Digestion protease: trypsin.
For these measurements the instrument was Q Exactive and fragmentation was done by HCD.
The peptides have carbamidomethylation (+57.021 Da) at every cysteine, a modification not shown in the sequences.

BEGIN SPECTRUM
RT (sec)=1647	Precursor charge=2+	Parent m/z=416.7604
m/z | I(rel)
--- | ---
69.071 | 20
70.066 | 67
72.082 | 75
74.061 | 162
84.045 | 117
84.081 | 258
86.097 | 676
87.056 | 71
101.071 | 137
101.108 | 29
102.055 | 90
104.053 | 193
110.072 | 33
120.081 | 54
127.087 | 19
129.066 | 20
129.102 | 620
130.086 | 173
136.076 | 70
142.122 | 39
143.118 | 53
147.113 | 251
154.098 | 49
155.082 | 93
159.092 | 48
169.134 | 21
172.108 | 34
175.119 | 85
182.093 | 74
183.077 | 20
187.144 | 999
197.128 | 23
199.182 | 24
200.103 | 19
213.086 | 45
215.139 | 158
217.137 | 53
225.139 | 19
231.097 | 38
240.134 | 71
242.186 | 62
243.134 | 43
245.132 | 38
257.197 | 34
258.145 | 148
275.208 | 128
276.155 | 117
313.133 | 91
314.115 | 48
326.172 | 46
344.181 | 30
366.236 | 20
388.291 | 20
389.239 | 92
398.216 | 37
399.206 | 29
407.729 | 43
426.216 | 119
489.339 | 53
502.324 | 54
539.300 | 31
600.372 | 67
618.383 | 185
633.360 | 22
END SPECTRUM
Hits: {"TIETIKK": "99%"}
Formula: C37H69N9O12 | Share of listed intensity explained: 65% | Bond coverage: 6 of 6 | Neutral mass: 831.506 Da | Specificity: one end was not made by the enzyme
Ions assigned:
ion	m/z
a(1)	74.06
imm. E-H2O	84.05
imm. K-NH3	84.08
imm. L/I	86.10
imm. K	101.11
imm. E	102.06
y(1)-H2O	129.10
y(1)-NH3	130.09
y(1)	147.11
a(2)	187.14
b(2)-H2O	197.13
internal-ET-H2O	213.09
b(2)	215.14
internal-ET	231.10
internal-IK	242.19
internal-IE	243.13
y(2)-H2O	257.20
y(2)	275.21
b(3)-H2O	326.17
b(3)	344.18
y(6) 2+	366.24
y(3)	388.29
y(4)	489.34
y(5)-H2O	600.37
y(5)	618.38